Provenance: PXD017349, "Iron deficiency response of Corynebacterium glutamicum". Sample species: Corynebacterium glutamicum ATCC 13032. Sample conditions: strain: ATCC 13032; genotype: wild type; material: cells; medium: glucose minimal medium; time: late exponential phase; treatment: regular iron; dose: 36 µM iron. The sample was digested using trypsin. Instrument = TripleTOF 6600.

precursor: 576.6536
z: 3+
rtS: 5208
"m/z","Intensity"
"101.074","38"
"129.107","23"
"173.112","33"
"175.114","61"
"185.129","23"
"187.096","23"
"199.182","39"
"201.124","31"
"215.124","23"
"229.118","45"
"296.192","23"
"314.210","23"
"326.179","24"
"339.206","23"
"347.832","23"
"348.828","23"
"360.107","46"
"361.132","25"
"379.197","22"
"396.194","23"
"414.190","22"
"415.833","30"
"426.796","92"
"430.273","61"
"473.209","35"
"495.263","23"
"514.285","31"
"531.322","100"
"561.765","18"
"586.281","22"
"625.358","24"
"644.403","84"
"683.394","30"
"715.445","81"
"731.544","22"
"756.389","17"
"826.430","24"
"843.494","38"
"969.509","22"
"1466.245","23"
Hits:
#1 ISLIDEDVQAITALAR - high
Molecular formula: C75H130N20O26
Calculated mass: 1726.9465 Da
Error: -4.4 ppm
Bonds covered: 7 of 15
Protein match: Aldo/keto reductases, related to diketogulonate reductase (Cgl0525, Q8NSZ0)
Neutral mass: 1726.939 Da
Order not shown by the fragments: I1-S2, I4-V8, A13-R16
Peak identities: 201.124 -> b2, 296.192 -> b3-H2O, 314.210 -> b3, 430.273 -> y4, 514.285 -> y5-NH3, 531.322 -> y5, 644.403 -> y6, 715.445 -> y7, 843.494 -> y8